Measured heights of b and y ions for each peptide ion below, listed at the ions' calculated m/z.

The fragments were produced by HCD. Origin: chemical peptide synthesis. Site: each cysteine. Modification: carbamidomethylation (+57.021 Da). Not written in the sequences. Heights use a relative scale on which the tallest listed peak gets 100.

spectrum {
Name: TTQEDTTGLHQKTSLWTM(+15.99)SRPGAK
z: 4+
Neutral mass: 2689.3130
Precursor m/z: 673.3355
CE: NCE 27
m/z,INTENSITY,assignment
147.113,12,y1
203.103,55,b2
372.224,13,y4
432.224,15,y8(2+)
525.263,12,y9(2+)
638.672,12,y17(3+)
672.355,12,y18(3+)
706.037,26,y19(3+)
739.893,8,y13(2+)
744.379,64,y20(3+)
787.394,100,y21(3+)
803.922,12,y14(2+)
825.064,78,b22(3+)
830.080,94,y22(3+)
863.440,9,y8
863.762,8,y23(3+)
872.452,13,y15(2+)
1049.520,9,y9
}

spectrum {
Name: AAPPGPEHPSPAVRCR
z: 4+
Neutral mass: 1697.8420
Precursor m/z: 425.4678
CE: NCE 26
m/z,INTENSITY,assignment
143.081,8,b2
175.119,1,y1
240.134,3,b3
314.836,15,y8(3+)
360.522,1,y9(3+)
379.708,8,y6(2+)
423.224,5,y7(2+)
435.888,6,y11(3+)
454.895,11,y12(3+)
471.751,38,y8(2+)
487.246,100,y13(3+)
519.597,72,y14(3+)
540.280,7,y9(2+)
604.801,1,y10(2+)
604.807,1,b13(2+)
653.328,4,y11(2+)
681.838,10,y12(2+)
682.857,2,b14(2+)
730.365,8,y13(2+)
758.409,1,y6
}

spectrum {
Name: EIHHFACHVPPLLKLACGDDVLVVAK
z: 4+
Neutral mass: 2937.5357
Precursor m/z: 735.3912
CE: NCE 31
m/z,INTENSITY,assignment
147.113,13,y1
159.113,1,y3(2+)
173.089,1,b4(3+)
218.150,22,y2
243.134,3,b2
299.134,1,b7(3+)
317.218,21,y3
380.193,13,b3
416.287,8,y4
448.198,2,b7(2+)
516.727,86,b8(2+)
529.371,5,y5
538.276,3,y10(2+)
566.261,41,b9(2+)
570.999,7,y16(3+)
598.328,1,b15(3+)
603.350,77,y17(3+)
614.788,2,b10(2+)
628.439,5,y6
664.320,5,b5
675.350,4,b17(3+)
694.384,3,y13(2+)
719.856,3,b12(2+)
735.403,42,y20(3+)
743.466,2,y7
750.926,2,y14(2+)
771.042,2,b20(3+)
776.398,5,b13(2+)
804.065,2,b21(3+)
807.468,1,y15(2+)
840.446,1,b14(2+)
853.791,2,y23(3+)
855.995,17,y16(2+)
858.493,2,y8
895.388,16,b7
899.477,2,y24(3+)
904.521,100,y17(2+)
915.515,7,y9
954.055,3,y18(2+)
1032.447,12,b8
1075.545,8,y10
1131.515,18,b9
1146.582,8,y11
1259.666,6,y12
1387.761,3,y13
}

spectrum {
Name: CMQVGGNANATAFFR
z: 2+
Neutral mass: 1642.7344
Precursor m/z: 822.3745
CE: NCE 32
m/z,INTENSITY,assignment
175.119,16,y1
292.078,30,b2
322.187,4,y2
420.137,65,b3
469.256,5,y3
641.341,7,y5
712.378,5,y6
826.421,12,y7
897.458,18,y8
1011.501,12,y9
1068.522,11,y10
1125.544,100,y11
1224.612,41,y12
1352.671,7,y13
}

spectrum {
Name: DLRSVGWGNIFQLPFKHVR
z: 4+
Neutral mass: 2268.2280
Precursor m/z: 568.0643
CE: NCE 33
m/z,INTENSITY,assignment
175.119,24,y1
206.127,2,y3(2+)
229.118,9,b2
274.187,5,y2
385.219,5,b3
391.229,4,y9(3+)
392.235,19,y6(2+)
407.714,6,b7(2+)
411.246,13,y3
436.225,10,b8(2+)
448.777,16,y7(2+)
472.251,7,b4
493.246,3,b9(2+)
512.806,16,y8(2+)
539.341,6,y4
549.788,4,b10(2+)
571.320,21,b5
586.340,100,y9(2+)
628.341,64,b6
642.882,25,y10(2+)
686.410,6,y5
699.904,21,y11(2+)
728.415,40,y12(2+)
783.462,85,y6
814.421,17,b7
871.442,19,b8
896.547,21,y7
985.485,21,b9
1024.605,11,y8
1171.673,5,y9
}

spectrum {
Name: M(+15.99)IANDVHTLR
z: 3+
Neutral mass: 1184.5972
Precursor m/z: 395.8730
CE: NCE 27
m/z,INTENSITY,assignment
175.119,19,y1
261.127,14,b2
263.658,86,y4(2+)
288.203,13,y2
313.193,100,y5(2+)
332.164,12,b3
370.706,28,y6(2+)
389.251,86,y3
427.728,20,y7(2+)
463.246,62,y8(2+)
519.788,9,y9(2+)
526.310,70,y4
625.378,15,y5
740.405,18,y6
854.448,3,y7
}

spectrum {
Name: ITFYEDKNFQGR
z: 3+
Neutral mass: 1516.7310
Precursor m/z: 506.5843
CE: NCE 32
m/z,INTENSITY,assignment
175.119,7,y1
215.139,29,b2
232.140,16,y2
254.137,1,y4(2+)
360.199,16,y3
362.207,1,b3
375.206,9,y6(2+)
432.720,18,y7(2+)
497.241,23,y8(2+)
507.267,33,y4
578.773,100,y9(2+)
579.777,11,b9(2+)
621.310,51,y5
643.806,11,b10(2+)
652.307,89,y10(2+)
672.317,1,b11(2+)
702.831,69,y11(2+)
749.405,29,y6
864.432,38,y7
993.475,40,y8
1156.538,21,y9
1158.547,3,b9
}

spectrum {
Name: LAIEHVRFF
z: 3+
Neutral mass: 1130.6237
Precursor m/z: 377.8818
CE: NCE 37
m/z,INTENSITY,assignment
166.086,16,y1
185.128,26,b2
313.155,14,y2
353.195,51,y5(2+)
417.716,8,y6(2+)
469.256,49,y3
568.324,100,y4
705.383,88,y5
834.426,83,y6
}

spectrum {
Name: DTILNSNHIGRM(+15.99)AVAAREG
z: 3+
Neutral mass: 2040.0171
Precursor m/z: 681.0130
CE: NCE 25
m/z,INTENSITY,assignment
205.082,2,y2
217.082,18,b2
330.166,23,b3
443.250,10,b4
488.753,3,y9(2+)
517.264,24,y10(2+)
573.806,17,y11(2+)
602.326,5,y6
611.320,3,b11(2+)
642.336,15,y12(2+)
673.363,4,y7
699.357,16,y13(2+)
720.357,6,b13(2+)
742.873,40,y14(2+)
769.891,4,b14(2+)
799.894,98,y15(2+)
856.436,100,y16(2+)
912.979,18,y17(2+)
1008.511,5,b9
}

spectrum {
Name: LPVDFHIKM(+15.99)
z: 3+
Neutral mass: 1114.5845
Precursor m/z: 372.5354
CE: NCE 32
m/z,INTENSITY,assignment
166.053,67,y1
211.144,6,b2
272.649,27,y4(2+)
294.148,100,y2
346.183,30,y5(2+)
355.187,3,b6(2+)
403.697,28,y6(2+)
407.232,55,y3
425.239,3,b4
453.231,29,y7(2+)
501.758,12,y8(2+)
544.291,41,y4
691.360,24,y5
709.367,13,b6
806.387,42,y6
905.455,16,y7
}

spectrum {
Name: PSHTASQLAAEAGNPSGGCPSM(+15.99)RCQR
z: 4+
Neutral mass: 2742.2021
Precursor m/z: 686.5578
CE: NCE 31
m/z,INTENSITY,assignment
175.119,7,y1
185.092,2,b2
355.167,19,b7(2+)
411.709,27,b8(2+)
423.199,3,b4
447.227,33,b9(2+)
470.201,28,y12(3+)
475.718,4,y7(2+)
482.746,24,b10(2+)
494.236,4,b5
547.267,17,b11(2+)
581.268,8,b6
582.786,3,b12(2+)
612.755,10,y10(2+)
617.595,3,y17(3+)
656.271,19,y11(2+)
668.318,11,b14(2+)
704.798,100,y12(2+)
709.326,33,b7
761.819,15,y13(2+)
790.330,68,y14(2+)
822.410,18,b8
825.848,33,y15(2+)
890.370,27,y16(2+)
893.448,21,b9
925.888,24,y17(2+)
961.407,16,y18(2+)
964.485,11,b10
1093.527,5,b11
1335.629,3,b14
}

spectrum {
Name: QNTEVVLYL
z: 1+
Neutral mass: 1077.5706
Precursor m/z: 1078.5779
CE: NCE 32
m/z,INTENSITY,assignment
243.109,49,b2
295.165,13,y2
344.156,29,b3
473.199,100,b4
572.267,87,b5
671.336,27,b6
}